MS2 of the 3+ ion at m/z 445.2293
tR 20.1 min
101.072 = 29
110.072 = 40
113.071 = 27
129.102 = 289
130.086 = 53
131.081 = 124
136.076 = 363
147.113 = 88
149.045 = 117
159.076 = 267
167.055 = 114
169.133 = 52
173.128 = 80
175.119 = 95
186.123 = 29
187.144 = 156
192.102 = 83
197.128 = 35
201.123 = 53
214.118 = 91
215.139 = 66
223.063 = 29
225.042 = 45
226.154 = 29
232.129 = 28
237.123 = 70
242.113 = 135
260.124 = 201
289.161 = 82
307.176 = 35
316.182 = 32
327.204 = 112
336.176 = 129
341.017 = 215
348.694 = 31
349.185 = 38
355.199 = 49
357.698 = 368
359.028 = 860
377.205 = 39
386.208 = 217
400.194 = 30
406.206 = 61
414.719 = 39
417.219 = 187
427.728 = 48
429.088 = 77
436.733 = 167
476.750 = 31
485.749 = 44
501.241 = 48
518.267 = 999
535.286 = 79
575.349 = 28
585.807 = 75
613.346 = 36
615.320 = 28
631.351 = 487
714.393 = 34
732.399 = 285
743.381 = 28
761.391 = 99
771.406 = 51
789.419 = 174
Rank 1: YTVEEHKATQK, probability 0.90
Modified residues: none
Molecular formula: C58H92N16O20
Calculated monoisotopic mass: 1332.6674 Da
Precursor error: -1.0 ppm
Matched intensity: 14%
Bonds covered: 5 of 10
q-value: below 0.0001
Protein match: GTPase IMAP family member 4 (Gimap4, Q99JY3)
Neutral mass: 1332.666 Da
Residues the ladder does not order: E4-H6, K7-Q10
Labelled peaks: 101.072 imm(Q), 110.072 imm(H), 129.102 y1-H2O, 130.086 y1-NH3, 136.076 imm(Y), 147.113 y1, 237.123 a2, 485.749 y8²⁺, 535.286 y9²⁺, 575.349 y5, 585.807 y10²⁺
Further peaks fit a co-eluting peptide: TGTLTQNR/2 at m/z 445.74, with 159.076 b2, 175.119 y1, 260.124 b3, 289.161 y2, 417.219 y3, 518.267 y4, 631.351 y5, 732.399 y6, 789.419 y7

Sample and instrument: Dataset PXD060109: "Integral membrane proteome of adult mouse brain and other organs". The sample was prepared from Mus musculus. The sample: genotype: wild type; material: lung; extract: integral membrane fraction (carbonate-extracted); time: adult. Digested with trypsin.